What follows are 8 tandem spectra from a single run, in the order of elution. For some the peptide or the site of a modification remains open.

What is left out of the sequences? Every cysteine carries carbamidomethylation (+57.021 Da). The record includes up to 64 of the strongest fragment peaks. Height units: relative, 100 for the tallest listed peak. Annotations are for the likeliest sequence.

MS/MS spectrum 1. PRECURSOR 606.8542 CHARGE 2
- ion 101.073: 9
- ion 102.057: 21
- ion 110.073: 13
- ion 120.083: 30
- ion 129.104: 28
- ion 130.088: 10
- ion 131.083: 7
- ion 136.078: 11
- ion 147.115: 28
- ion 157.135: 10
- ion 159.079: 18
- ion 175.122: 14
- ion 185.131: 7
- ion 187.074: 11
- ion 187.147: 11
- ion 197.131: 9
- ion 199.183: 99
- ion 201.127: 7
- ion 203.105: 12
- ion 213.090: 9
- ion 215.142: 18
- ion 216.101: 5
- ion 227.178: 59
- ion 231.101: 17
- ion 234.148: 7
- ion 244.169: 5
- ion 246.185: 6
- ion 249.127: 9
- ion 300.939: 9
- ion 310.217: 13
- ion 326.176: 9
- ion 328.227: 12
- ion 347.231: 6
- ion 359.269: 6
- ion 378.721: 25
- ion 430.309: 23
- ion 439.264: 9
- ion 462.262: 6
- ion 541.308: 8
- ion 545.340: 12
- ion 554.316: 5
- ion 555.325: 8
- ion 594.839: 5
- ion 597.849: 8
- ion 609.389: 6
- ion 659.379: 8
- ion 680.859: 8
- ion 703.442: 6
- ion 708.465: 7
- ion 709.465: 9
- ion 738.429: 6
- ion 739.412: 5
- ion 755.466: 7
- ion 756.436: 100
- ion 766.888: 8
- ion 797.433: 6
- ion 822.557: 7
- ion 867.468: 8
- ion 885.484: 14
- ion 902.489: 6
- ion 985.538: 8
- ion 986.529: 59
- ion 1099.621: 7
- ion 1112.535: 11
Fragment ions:
* 147.12 = y1 +K
* 246.19 = y2 +V
* 359.27 = y3 +L
* 430.31 = y4 +A
* 545.34 = y5 +N[Deamidated]
* 659.38 = y6 +N
* 756.44 = y7 +P
* 378.72 = y7^2
* 885.48 = y8 +E
* 986.53 = y9 +T
* 1099.62 = y10 +L
* 227.18 = b2 +IL
* 328.23 = b3 +T
* 129.10 = y1-H2O
* 130.09 = y1-NH3
* 739.41 = y7-NH3
* 867.47 = y8-H2O
* 541.31 = y10-H2O^2
* 310.22 = b3-H2O
* 439.26 = b4-H2O
* 199.18 = a2
* 597.85 = p-H2O^2
* 157.14 = internal AL-CO
* 159.08 = internal N[Deamidated]A-CO
* 185.13 = internal AL
* 187.07 = internal N[Deamidated]A
* 187.15 = internal LT-CO
* 197.13 = internal LT-H2O
* 203.11 = internal TE-CO
* 213.09 = internal TE-H2O
* 215.14 = internal LT
* 231.10 = internal TE
* 102.06 = imm. E
Leading candidate: ILTEPNN[Deamidated]ALVK
Confidence: good
Lower-ranked matches: none
Stretches of unproven order: none

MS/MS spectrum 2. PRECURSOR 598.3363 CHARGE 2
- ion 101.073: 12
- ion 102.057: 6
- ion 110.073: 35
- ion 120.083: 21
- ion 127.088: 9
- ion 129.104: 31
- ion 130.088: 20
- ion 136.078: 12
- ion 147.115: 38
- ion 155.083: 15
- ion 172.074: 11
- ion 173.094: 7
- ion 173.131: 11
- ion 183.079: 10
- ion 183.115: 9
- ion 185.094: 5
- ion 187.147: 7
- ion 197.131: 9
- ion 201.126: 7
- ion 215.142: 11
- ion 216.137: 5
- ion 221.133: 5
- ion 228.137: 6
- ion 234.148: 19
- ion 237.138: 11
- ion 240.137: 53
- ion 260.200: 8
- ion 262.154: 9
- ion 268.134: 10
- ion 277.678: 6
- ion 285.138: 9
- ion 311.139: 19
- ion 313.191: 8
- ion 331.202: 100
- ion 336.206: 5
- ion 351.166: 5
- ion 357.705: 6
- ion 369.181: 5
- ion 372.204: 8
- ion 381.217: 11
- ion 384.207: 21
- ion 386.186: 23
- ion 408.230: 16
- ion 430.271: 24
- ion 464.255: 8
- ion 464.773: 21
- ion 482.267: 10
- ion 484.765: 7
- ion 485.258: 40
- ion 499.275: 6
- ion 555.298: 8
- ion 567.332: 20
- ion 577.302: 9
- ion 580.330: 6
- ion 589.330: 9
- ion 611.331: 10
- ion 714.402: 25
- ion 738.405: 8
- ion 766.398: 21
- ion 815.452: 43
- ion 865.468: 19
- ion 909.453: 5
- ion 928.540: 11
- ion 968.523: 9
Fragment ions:
* 147.12 = y1 +K
* 234.15 = y2 +S
* 331.20 = y3 +P
* 430.27 = y4 +V
* 567.33 = y5 +H
* 714.40 = y6 +F
* 357.71 = y6^2
* 815.45 = y7 +T
* 408.23 = y7^2
* 928.54 = y8 +L
* 464.77 = y8^2
* 268.13 = b3 +D[Dehydrated]GI
* 381.22 = b4 +L
* 482.27 = b5 +T
* 766.40 = b7 +FH
* 865.47 = b8 +V
* 129.10 = y1-H2O
* 130.09 = y1-NH3
* 216.14 = y2-H2O
* 313.19 = y3-H2O
* 464.26 = b5-H2O
* 611.33 = b6-H2O
* 240.14 = a3
* 738.41 = a7
* 589.33 = p-H2O^2
* 185.09 = internal PS
* 187.15 = internal LT-CO
* 197.13 = internal VP
* 215.14 = internal LT
* 237.14 = internal HV
* 285.14 = internal FH
* 384.21 = internal FHV
* 386.19 = internal TFH
* 485.26 = internal TFHV
* 499.28 = internal LTFH
* 110.07 = imm. H
* 120.08 = imm. F
Leading candidate: D[Dehydrated]GILTFHVPSK
Confidence: good
Lower-ranked matches: none
Stretches of unproven order: D1-I3

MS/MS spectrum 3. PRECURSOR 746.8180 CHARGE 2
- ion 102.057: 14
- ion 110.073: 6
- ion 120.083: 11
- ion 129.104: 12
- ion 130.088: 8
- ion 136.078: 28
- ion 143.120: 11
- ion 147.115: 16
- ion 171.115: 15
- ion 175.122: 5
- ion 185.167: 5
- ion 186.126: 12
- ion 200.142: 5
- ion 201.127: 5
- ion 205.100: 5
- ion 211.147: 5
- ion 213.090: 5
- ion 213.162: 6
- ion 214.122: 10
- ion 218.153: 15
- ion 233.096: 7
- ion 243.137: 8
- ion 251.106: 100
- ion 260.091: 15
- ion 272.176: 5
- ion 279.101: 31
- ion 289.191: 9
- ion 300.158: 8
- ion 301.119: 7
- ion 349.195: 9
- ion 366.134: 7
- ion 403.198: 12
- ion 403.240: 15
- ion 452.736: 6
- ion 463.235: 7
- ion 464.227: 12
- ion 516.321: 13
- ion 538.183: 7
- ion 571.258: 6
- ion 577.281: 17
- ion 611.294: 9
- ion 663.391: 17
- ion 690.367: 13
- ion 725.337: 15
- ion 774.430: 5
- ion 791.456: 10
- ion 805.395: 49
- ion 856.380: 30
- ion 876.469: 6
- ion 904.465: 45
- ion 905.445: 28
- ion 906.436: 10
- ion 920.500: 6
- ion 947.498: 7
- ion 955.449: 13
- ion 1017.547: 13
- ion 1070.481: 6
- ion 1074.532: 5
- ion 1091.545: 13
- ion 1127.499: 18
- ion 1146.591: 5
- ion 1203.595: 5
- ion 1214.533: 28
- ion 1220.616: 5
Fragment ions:
* 147.12 = y1 +K
* 218.15 = y2 +A
* 349.20 = y3 +M
* 464.23 = y4 +D
* 611.29 = y5 +F
* 725.34 = y6 +N
* 856.38 = y7 +M
* 955.45 = y8 +V
* 1070.48 = y9 +D
* 1127.50 = y10 +G
* 1214.53 = y11 +S
* 279.10 = b2 +N[Deamidated]Y
* 366.13 = b3 +S
* 538.18 = b5 +GD
* 129.10 = y1-H2O
* 130.09 = y1-NH3
* 200.14 = y2-H2O
* 201.13 = y2-NH3
* 251.11 = a2
* 260.09 = internal SGD
* 120.08 = imm. F
* 136.08 = imm. Y
Leading candidate: N[Deamidated]YSGDVMNFDMAK
Confidence: firm
Lower-ranked matches: none
Stretches of unproven order: N1-Y2

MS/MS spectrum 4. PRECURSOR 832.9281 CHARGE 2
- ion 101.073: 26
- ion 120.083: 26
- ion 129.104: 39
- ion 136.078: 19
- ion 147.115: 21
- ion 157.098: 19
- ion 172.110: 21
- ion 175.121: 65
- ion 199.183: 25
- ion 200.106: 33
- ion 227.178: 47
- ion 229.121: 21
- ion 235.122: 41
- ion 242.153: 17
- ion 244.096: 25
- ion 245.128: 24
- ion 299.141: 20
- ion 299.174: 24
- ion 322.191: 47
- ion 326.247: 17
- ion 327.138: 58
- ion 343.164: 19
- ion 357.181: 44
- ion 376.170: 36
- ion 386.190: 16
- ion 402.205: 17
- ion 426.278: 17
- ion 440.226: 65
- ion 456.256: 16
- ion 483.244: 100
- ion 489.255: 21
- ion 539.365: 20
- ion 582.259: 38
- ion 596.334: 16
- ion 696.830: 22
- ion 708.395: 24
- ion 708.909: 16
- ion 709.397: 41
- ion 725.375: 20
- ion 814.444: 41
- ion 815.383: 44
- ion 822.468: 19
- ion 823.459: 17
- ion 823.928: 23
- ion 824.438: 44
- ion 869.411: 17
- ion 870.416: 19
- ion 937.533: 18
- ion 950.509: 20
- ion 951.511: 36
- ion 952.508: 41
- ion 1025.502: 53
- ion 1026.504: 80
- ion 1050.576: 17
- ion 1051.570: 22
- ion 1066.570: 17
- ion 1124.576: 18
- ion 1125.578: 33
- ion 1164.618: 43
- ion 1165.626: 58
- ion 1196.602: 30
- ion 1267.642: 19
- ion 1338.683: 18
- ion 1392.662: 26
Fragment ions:
* 386.19 = y3 +HVM
* 483.24 = y4 +P
* 596.33 = y5 +L
* 725.38 = y6 +E
* 824.44 = y7 +V
* 937.53 = y8 +I
* 1066.57 = y9 +E
* 200.11 = b2 +QA
* 299.17 = b3 +V
* 582.26 = b6-NH3
* 1164.62 = b11-H2O
* 101.07 = a1
* 172.11 = a2
* 823.93 = p-H2O^2
* 1165.63 = b11-H2O iso1
Leading candidate: QAVDNAEIVELPHVM
Confidence: firm
Lower-ranked matches: none
Stretches of unproven order: Q1-A2, D4-A6, H13-M15

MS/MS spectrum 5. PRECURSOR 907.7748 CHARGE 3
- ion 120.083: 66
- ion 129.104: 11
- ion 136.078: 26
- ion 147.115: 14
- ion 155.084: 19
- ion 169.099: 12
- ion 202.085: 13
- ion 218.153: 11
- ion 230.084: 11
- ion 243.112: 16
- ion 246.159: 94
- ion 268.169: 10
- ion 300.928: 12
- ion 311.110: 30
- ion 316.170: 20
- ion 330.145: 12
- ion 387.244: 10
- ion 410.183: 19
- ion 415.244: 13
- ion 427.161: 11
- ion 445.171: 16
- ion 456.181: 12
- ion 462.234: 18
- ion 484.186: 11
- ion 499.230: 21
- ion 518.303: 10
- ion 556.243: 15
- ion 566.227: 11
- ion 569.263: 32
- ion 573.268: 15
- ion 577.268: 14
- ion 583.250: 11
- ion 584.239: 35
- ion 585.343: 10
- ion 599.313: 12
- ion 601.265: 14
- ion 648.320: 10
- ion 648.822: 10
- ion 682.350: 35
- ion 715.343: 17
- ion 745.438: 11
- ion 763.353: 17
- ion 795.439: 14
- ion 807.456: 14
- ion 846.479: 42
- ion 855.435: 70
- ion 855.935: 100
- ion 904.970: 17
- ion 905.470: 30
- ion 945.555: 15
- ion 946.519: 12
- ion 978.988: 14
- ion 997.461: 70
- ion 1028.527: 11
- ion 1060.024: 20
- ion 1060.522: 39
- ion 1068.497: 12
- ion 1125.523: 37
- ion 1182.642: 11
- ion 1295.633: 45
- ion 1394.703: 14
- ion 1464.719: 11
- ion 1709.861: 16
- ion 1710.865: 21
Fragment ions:
* 246.16 = y2 +AR
* 462.23 = y4 +TD
* 577.27 = y5 +D
* 763.35 = y6 +W
* 997.46 = y8 +PH
* 499.23 = y8^2
* 1068.50 = y9 +A
* 1125.52 = y10 +G
* 1295.63 = y12 +GL
* 648.32 = y12^2
* 1394.70 = y13 +V
* 1709.86 = y16 +PAF
* 855.44 = y16^2
* 904.97 = y17^2 +V
* 1060.02 = y19^2 +YM[Oxidation]
* 243.11 = b3 +AGN
* 330.15 = b4 +S
* 445.17 = b5 +D
* 601.27 = b7 +GV
* 978.99 = b20^2
* 427.16 = b5-H2O
* 484.19 = b6-H2O
* 583.25 = b7-H2O
* 584.24 = b7-NH3
* 573.27 = a7
* 169.10 = internal PA
* 202.09 = internal NS
* 268.17 = internal VPA
* 311.11 = internal YM[Oxidation]
* 316.17 = internal PAF
* 410.18 = internal VYM[Oxidation]
* 585.34 = internal PAFVGL
* 120.08 = imm. F
* 136.08 = imm. Y
* 648.82 = y12^2 iso1
* 855.94 = y16^2 iso1
* 905.47 = y17^2 iso1
* 1060.52 = y19^2 iso1
* 1710.87 = y16 iso1
Leading candidate: AGNSDGVYM[Oxidation]VPAFVGLGAPHWDTDAR via the M+2 peak
Confidence: firm
Lower-ranked matches: none
Stretches of unproven order: A1-N3, G6-V7, Y8-M9, P11-F13, G15-L16, P19-H20, T23-D24, A25-R26

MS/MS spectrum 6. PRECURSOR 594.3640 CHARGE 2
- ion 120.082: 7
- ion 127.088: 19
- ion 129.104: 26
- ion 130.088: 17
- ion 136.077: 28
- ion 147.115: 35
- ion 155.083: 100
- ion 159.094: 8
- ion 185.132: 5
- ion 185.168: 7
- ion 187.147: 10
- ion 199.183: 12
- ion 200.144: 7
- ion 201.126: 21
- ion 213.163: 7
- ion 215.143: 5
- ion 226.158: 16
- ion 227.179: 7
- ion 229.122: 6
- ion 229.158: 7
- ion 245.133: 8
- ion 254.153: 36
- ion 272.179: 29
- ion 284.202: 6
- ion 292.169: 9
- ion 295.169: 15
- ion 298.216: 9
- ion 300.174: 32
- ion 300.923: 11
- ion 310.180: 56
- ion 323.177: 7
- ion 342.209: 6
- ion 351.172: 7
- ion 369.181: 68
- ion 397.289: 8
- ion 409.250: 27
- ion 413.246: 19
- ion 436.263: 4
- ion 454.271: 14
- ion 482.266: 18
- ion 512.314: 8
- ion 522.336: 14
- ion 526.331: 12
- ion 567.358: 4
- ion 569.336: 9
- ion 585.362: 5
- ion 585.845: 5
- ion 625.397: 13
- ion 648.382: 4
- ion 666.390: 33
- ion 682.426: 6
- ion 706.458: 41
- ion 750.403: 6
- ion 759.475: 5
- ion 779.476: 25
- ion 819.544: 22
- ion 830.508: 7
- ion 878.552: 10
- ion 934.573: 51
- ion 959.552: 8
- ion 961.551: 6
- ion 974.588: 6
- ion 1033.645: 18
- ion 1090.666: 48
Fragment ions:
* 147.12 = y1 +K
* 310.18 = y2 +Y
* 409.25 = y3 +V
* 522.34 = y4 +I
* 706.46 = y6 +LA
* 819.54 = y7 +I
* 934.57 = y8 +D
* 1033.65 = y9 +V
* 1090.67 = y10 +G
* 155.08 = b2 +PG
* 254.15 = b3 +V
* 369.18 = b4 +D
* 482.27 = b5 +I
* 666.39 = b7 +LA
* 779.48 = b8 +I
* 878.55 = b9 +V
* 129.10 = y1-H2O
* 130.09 = y1-NH3
* 292.17 = y2-H2O
* 351.17 = b4-H2O
* 648.38 = b7-H2O
* 127.09 = a2
* 226.16 = a3
* 454.27 = a5
* 585.36 = p-H2O^2
* 585.85 = p-NH3^2
* 185.13 = internal LA
* 185.17 = internal IV-CO
* 199.18 = internal IL-CO
* 201.13 = internal DI-CO
* 213.16 = internal IV
* 227.18 = internal IL
* 229.12 = internal DI
* 284.20 = internal AIV
* 298.22 = internal ILA
* 342.21 = internal DIL
* 397.29 = internal LAIV
* 413.25 = internal DILA
* 136.08 = imm. Y
Leading candidate: PGVDILAIVYK
Confidence: firm
Lower-ranked matches: none
Stretches of unproven order: L6-A7

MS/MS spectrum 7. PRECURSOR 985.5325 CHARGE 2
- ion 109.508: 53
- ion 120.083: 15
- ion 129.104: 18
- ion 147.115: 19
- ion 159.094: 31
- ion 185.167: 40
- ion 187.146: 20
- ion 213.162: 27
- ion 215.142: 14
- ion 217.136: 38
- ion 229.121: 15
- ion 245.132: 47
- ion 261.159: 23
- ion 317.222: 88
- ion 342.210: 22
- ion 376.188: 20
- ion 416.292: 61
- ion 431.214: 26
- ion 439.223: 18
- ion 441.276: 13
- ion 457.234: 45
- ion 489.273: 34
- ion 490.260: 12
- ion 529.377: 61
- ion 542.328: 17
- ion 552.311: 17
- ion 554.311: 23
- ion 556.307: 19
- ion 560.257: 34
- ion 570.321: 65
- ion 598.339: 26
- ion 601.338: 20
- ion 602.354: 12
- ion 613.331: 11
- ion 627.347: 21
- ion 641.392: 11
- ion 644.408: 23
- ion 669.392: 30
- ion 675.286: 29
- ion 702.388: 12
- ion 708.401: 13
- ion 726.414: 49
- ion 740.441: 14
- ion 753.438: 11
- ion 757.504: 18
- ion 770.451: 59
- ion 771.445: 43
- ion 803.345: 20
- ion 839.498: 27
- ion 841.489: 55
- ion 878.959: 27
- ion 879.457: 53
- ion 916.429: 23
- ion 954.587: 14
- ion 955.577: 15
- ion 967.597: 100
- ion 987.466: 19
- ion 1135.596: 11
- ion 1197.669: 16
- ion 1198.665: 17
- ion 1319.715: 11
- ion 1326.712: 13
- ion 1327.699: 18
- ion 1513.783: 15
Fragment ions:
* 147.12 = y1 +K
* 261.16 = y2 +N
* 376.19 = y3 +D
* 489.27 = y4 +L
* 602.35 = y5 +I
* 770.45 = y7 +PA
* 841.49 = y8 +A
* 1327.70 = y12
* 1513.78 = y13 +W
* 879.46 = y15^2 +PF
* 213.16 = b2 +VI
* 129.10 = y1-H2O
* 185.17 = a2
* 431.21 = internal PFW
* 560.26 = internal PFWE
* 675.29 = internal PFWED
* 120.08 = imm. F
* 159.09 = imm. W
Leading candidate: VIPFWEDQ[Deamidated]IAPAILDNK
Confidence: fair
Lower-ranked matches: VIPFWEDQIAPAILDNK via the M+1 peak, speculative

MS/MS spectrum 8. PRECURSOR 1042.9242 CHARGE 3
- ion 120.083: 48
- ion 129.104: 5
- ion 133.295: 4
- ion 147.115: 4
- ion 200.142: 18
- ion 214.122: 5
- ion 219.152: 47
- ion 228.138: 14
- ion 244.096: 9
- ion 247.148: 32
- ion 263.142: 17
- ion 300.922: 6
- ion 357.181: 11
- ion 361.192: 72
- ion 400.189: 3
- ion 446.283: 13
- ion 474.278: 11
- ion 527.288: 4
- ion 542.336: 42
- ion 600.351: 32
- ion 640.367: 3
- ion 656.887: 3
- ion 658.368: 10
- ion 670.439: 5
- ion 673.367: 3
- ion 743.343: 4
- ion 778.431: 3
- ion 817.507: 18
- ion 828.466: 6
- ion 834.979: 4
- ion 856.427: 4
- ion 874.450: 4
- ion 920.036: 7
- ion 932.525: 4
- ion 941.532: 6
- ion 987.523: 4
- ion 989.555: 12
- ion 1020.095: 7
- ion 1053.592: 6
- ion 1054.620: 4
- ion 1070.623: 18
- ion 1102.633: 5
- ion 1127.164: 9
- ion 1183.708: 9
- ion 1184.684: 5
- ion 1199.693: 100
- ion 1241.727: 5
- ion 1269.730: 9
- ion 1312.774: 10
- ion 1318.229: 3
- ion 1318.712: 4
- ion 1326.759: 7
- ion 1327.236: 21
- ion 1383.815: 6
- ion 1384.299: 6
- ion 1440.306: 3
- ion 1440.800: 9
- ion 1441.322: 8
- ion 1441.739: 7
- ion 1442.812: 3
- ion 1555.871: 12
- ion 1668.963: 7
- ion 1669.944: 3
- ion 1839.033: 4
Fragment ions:
* 147.12 = y1 +K
* 542.34 = y5
* 670.44 = y6 +K
* 817.51 = y7 +F
* 932.53 = y8 +D
* 989.56 = y9 +G
* 1102.63 = y10 +L
* 1199.69 = y11 +P
* 600.35 = y11^2
* 1312.77 = y12 +I
* 656.89 = y12^2
* 1555.87 = y14 +NE
* 778.43 = y14^2
* 1668.96 = y15 +I
* 834.98 = y15^2
* 1839.03 = y17 +GL
* 920.04 = y17^2
* 1020.10 = y19^2 +SL
* 1070.62 = y20^2 +T
* 1127.16 = y21^2 +I
* 1183.71 = y22^2 +L
* 1269.73 = y24^2 +GD
* 1327.24 = y25^2 +N[Deamidated]
* 1440.80 = y27^2 +NL
* 247.15 = b2 +FV
* 361.19 = b3 +N
* 474.28 = b4 +L
* 874.45 = b8
* 987.52 = b9 +I
* 129.10 = y1-H2O
* 1318.23 = y25-H2O^2
* 1318.71 = y25-NH3^2
* 743.34 = b7-H2O
* 856.43 = b8-H2O
* 219.15 = a2
* 446.28 = a4
* 200.14 = internal NL-CO
* 214.12 = internal VN
* 228.14 = internal NL
* 244.10 = internal NE
* 357.18 = internal INE
* 400.19 = internal NLN[Deamidated]G
* 658.37 = internal PLGDFK
* 120.08 = imm. F
Leading candidate: FVNLN[Deamidated]GDLITSLGLINEIPLGDFKPGQIK
Confidence: firm
Lower-ranked matches: none
Stretches of unproven order: F1-V2, G6-D7, S11-L12, G13-L14, N16-E17, P25-I28

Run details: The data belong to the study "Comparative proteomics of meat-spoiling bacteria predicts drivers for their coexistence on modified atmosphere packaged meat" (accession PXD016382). Sample details: material: bacterial cells; medium: meat simulation medium; time: exponential growth phase. Proteins were digested with trypsin. Fragmentation was carried out by HCD, with Q Exactive HF-X as the instrument.